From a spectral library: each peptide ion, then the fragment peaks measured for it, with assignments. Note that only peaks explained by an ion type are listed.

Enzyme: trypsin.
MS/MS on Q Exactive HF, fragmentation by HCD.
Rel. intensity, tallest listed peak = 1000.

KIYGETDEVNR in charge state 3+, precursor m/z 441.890
102.055 ... 261 imm E
136.076 ... 327 imm Y
158.093 ... 80 y1-NH3
159.076 ... 116 int. GE-CO
175.119 ... 495 y1
187.071 ... 81 int. GE
217.082 ... 247 int. TD
221.093 ... 100 int. YG
245.077 ... 119 int. DE
272.135 ... 352 y2-NH3
289.162 ... 807 y2
350.134 ... 177 int. YGE
387.239 ... 103 b3-H2O
388.230 ... 1000 y3
405.250 ... 102 b3
462.270 ... 114 b4
499.263 ... 253 y4-H2O
517.273 ... 696 y4
563.319 ... 124 a5
591.313 ... 264 b5
632.299 ... 649 y5
733.348 ... 126 y6
807.391 ... 172 b7
Confidence: near certain, 99%

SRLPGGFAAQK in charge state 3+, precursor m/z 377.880
101.071 ... 77 imm Q
115.087 ... 58 int. AA-CO
120.081 ... 1000 imm F
129.102 ... 153 y1-H2O
130.086 ... 89 y1-NH3
143.081 ... 48 int. AA
147.113 ... 140 y1
200.103 ... 74 int. AQ
227.114 ... 133 b2-NH3
244.140 ... 217 b2
257.160 ... 102 y2-H2O
258.145 ... 192 y2-NH3
275.171 ... 101 y2
329.229 ... 76 a3
346.208 ... 242 y3
357.224 ... 298 b3
417.245 ... 417 y4
483.303 ... 40 a5
511.298 ... 124 b5
540.325 ... 150 a6
564.313 ... 53 y5
568.320 ... 550 b6
621.333 ... 46 y6
678.357 ... 80 y7
687.393 ... 114 a7
715.387 ... 100 b7
Confidence: near certain, 99%